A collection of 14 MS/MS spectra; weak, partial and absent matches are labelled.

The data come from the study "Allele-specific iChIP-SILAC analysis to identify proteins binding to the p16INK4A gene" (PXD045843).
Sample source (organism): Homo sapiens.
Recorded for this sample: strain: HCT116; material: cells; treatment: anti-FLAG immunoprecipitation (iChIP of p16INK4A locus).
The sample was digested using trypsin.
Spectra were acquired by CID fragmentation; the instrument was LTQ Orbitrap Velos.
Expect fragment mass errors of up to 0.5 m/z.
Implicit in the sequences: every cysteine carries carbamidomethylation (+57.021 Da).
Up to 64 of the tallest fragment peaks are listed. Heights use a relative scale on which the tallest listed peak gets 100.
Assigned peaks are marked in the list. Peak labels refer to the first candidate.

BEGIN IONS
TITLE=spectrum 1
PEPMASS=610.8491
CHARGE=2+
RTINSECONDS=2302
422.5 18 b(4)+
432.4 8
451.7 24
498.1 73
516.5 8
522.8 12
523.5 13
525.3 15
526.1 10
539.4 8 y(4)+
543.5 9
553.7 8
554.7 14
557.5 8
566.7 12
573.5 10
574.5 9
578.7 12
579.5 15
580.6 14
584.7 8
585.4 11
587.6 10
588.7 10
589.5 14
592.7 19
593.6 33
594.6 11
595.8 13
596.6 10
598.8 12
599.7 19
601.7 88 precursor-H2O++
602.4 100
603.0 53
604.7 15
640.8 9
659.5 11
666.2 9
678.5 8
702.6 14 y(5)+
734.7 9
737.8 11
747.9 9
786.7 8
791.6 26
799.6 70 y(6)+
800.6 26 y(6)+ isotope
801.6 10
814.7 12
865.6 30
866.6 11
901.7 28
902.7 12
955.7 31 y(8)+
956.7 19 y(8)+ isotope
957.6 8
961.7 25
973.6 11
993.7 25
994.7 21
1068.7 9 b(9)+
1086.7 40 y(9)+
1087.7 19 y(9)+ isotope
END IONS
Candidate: K[Label:13C(6)]MGVPYCIIK[Label:13C(6)]
Estimated probability: 0.98
Other possibilities: nothing close

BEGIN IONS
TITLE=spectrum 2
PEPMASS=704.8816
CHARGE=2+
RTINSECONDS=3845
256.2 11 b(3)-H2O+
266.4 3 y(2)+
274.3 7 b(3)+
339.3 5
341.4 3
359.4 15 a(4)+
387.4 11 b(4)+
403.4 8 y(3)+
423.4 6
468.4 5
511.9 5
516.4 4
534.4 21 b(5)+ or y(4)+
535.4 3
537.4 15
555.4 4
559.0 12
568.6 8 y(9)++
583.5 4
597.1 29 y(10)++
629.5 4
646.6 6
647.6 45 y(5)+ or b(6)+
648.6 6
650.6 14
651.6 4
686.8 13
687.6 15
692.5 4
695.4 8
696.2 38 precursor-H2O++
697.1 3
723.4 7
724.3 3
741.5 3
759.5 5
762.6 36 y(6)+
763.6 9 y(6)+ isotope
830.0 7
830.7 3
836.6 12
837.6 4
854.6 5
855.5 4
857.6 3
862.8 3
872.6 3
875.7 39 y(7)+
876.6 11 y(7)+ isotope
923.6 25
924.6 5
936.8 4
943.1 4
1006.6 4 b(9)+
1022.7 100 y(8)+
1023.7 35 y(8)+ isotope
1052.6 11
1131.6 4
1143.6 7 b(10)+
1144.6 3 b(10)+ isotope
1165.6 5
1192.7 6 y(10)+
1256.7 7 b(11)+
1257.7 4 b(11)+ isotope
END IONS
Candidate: DTGIFLDLMHLK[Label:13C(6)]
Estimated probability: 0.99
Other possibilities: nothing close

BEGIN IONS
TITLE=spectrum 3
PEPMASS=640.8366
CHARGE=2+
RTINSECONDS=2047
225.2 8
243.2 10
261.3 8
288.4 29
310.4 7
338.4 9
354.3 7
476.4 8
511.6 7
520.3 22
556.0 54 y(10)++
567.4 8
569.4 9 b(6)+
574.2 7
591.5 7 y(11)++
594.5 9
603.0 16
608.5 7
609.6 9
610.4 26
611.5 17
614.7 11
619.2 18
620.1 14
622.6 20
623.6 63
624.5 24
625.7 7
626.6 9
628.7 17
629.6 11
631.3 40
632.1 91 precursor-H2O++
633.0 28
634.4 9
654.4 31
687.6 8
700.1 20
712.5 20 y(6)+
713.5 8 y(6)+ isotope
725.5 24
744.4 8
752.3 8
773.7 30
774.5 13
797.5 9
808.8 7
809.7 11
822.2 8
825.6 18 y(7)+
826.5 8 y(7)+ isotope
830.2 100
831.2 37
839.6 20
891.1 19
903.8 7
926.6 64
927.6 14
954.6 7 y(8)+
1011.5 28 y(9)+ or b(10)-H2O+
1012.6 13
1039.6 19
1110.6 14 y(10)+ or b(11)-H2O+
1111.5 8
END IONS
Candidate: VAVGELTDEDVK[Label:13C(6)]
Estimated probability: 0.99
Other possibilities: nothing close

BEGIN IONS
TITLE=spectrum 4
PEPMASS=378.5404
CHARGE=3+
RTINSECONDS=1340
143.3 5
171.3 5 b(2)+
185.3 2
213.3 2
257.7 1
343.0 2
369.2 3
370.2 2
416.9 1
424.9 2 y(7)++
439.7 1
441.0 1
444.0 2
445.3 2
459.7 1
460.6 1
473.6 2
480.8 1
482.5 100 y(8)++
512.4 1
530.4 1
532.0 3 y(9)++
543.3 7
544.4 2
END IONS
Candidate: AVDALLTHCK[Label:13C(6)]
Estimated probability: 0.45
Other possibilities: nothing close

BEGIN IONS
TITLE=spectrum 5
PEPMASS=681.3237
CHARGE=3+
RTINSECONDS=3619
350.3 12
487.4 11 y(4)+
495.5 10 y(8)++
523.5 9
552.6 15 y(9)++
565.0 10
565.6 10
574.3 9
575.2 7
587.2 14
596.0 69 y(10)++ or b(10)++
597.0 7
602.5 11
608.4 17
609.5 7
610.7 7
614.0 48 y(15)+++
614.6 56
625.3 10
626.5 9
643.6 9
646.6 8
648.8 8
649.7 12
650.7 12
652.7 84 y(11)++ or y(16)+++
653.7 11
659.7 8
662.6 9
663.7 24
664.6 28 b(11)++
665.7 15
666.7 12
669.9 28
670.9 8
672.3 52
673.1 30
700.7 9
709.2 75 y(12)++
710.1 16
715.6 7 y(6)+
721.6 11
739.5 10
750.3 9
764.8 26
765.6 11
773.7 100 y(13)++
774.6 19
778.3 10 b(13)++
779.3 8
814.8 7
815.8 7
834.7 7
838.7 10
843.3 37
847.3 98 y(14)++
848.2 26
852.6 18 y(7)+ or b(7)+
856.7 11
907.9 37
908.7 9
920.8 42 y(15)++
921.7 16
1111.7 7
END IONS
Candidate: SDFFELLSNHHLDSQSR[Label:13C(6)15N(4)]
Estimated probability: 0.99
Other possibilities: nothing close

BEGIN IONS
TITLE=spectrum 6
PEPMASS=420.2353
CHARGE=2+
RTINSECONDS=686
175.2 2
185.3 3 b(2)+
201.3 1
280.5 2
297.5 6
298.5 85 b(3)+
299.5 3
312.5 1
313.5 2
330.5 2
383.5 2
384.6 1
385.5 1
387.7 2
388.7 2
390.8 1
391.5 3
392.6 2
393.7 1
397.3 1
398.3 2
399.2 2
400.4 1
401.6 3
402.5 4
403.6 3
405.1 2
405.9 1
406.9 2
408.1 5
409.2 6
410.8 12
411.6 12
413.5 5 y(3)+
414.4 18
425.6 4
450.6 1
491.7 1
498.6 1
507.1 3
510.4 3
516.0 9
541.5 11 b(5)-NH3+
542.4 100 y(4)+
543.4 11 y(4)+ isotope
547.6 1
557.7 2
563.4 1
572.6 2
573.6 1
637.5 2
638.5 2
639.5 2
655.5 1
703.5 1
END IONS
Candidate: ALIEMEK[Label:13C(6)]
Estimated probability: 0.80
Other possibilities: nothing close

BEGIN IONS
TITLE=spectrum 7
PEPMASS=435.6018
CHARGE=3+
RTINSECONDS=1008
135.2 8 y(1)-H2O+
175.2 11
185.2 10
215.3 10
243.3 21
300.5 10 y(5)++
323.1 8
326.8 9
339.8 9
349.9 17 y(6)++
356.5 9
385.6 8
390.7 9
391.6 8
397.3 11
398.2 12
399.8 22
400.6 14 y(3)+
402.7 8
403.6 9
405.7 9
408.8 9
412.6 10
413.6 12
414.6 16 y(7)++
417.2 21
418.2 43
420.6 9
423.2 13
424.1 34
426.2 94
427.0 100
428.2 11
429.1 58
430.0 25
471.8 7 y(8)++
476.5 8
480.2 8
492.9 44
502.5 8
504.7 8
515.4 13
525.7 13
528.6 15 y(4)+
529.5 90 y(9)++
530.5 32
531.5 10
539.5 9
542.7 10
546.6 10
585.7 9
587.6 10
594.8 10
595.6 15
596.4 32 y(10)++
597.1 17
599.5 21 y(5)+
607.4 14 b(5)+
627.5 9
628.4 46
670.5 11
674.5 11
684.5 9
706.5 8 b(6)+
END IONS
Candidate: LK[Label:13C(6)]DDEVAQLK[Label:13C(6)]K[Label:13C(6)]
Estimated probability: 0.99
Other possibilities: nothing close

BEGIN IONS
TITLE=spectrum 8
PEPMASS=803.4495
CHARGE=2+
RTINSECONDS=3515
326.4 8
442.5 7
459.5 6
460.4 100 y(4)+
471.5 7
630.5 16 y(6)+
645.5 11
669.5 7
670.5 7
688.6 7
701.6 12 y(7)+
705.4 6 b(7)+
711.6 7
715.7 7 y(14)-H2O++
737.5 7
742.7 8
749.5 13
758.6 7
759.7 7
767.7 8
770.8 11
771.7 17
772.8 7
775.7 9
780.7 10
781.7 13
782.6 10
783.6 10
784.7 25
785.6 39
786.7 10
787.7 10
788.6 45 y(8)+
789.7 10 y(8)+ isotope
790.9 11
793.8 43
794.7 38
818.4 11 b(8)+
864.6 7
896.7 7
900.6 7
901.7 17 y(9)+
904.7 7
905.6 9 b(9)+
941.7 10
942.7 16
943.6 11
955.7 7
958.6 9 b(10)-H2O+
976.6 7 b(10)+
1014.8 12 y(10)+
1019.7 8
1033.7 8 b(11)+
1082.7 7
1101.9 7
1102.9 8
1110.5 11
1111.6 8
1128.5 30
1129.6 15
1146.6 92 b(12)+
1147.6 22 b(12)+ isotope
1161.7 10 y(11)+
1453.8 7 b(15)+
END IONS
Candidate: ASTNAM[Oxidation]LISAGLPPLK[Label:13C(6)]
Estimated probability: 0.99
Other possibilities: nothing close

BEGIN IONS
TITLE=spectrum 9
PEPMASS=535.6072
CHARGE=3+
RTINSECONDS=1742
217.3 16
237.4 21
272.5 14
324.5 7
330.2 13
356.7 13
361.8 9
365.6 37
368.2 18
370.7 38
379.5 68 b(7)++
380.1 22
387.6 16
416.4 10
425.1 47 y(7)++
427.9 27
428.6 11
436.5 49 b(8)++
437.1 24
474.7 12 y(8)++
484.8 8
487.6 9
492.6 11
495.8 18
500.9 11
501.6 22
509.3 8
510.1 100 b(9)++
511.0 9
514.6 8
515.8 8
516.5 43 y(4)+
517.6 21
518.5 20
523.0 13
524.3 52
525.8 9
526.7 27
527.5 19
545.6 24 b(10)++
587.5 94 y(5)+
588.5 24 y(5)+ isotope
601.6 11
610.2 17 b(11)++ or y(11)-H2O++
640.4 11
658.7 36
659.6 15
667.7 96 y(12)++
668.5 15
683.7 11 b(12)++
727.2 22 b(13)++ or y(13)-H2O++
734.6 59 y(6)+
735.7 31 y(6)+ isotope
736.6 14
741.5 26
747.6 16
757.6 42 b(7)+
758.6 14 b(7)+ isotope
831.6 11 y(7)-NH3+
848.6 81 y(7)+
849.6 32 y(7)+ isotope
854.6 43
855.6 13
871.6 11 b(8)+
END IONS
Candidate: K[Label:13C(6)]HPDSSVNFAEFSK[Label:13C(6)]
Estimated probability: 0.99
Other possibilities: nothing close

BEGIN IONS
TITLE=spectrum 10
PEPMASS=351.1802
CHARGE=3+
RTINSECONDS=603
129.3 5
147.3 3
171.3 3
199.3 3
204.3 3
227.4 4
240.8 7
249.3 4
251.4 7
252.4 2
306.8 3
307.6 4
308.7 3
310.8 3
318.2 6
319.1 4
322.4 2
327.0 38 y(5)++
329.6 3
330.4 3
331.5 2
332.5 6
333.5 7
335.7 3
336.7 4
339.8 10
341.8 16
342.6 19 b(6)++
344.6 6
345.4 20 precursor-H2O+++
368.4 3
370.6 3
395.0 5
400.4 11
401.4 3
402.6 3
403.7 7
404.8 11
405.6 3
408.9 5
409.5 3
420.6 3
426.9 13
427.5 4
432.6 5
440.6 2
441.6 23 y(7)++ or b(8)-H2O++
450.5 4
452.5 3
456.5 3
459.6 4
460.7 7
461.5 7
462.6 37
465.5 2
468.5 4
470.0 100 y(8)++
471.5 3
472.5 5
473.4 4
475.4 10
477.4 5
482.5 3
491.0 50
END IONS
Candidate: LGNDFHTNK[Label:13C(6)]
Estimated probability: 0.70
Other possibilities: nothing close

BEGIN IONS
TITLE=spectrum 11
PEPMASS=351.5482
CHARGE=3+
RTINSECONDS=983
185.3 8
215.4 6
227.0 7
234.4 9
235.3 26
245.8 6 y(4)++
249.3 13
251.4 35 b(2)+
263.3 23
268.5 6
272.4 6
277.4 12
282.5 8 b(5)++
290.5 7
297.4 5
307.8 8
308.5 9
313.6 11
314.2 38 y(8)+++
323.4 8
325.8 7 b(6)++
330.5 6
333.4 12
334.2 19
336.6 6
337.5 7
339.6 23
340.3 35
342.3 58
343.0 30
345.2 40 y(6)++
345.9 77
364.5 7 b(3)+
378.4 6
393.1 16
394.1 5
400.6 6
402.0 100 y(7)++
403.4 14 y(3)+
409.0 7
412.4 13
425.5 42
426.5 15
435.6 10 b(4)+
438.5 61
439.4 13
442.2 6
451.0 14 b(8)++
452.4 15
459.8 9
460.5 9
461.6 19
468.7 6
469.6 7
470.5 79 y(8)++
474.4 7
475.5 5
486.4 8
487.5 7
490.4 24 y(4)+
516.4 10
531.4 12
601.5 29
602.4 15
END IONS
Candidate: IHLAQSLHK[Label:13C(6)]
Estimated probability: 0.99
Other possibilities: nothing close

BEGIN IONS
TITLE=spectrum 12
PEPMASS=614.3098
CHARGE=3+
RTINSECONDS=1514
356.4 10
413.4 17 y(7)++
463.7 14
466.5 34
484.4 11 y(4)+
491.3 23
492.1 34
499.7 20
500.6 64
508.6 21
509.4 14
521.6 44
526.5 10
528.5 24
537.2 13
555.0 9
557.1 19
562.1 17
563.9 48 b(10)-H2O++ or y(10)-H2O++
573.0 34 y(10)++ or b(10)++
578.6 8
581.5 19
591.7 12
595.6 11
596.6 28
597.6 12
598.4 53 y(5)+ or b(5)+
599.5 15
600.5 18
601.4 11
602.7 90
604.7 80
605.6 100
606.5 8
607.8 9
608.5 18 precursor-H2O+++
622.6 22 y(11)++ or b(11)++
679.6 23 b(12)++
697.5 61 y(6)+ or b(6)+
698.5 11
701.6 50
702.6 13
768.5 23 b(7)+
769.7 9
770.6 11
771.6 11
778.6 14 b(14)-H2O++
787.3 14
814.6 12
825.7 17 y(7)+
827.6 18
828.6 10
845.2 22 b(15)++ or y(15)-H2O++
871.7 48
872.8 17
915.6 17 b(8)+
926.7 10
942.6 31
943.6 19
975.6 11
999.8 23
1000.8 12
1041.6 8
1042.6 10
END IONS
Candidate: K[Label:13C(6)]TCTTVAFTQVNSEDK[Label:13C(6)]
Estimated probability: 0.99
Other possibilities: nothing close

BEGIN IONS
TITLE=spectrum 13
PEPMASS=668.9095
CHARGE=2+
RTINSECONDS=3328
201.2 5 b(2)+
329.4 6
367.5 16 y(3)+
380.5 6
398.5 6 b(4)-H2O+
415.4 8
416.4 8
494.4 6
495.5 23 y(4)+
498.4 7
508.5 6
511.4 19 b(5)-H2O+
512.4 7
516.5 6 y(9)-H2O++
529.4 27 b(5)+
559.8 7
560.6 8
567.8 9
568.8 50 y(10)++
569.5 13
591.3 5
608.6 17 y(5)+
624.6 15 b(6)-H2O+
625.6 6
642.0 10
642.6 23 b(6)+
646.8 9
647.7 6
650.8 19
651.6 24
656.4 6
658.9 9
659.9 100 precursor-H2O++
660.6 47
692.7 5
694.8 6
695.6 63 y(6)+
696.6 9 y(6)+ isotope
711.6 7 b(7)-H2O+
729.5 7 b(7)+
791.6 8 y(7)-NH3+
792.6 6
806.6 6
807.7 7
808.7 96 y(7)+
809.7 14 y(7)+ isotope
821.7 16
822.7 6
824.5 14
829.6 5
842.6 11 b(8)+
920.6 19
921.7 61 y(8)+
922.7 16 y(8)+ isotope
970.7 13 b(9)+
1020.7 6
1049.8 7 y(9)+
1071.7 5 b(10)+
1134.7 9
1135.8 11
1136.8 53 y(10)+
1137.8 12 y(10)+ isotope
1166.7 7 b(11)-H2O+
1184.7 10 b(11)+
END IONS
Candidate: TVSQIISLQTLK[Label:13C(6)]
Estimated probability: 0.99
Other possibilities: nothing close

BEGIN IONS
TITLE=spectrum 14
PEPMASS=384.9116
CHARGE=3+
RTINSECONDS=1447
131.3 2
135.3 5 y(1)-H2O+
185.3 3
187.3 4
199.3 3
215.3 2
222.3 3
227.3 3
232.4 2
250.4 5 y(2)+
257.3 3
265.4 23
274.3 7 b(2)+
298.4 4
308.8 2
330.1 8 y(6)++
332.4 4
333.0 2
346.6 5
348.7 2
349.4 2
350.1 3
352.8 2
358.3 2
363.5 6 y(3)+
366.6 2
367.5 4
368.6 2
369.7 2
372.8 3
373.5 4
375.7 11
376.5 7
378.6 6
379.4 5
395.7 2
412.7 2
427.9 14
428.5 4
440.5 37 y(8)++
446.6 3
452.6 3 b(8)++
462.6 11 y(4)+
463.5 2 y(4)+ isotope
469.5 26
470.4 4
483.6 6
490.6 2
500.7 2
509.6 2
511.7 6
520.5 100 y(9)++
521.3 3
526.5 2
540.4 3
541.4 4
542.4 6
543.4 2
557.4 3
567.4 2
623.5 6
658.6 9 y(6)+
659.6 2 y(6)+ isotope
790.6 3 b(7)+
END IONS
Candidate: ICSK[Label:13C(6)]PVVLPK[Label:13C(6)]
Estimated probability: 0.99
Other possibilities: nothing close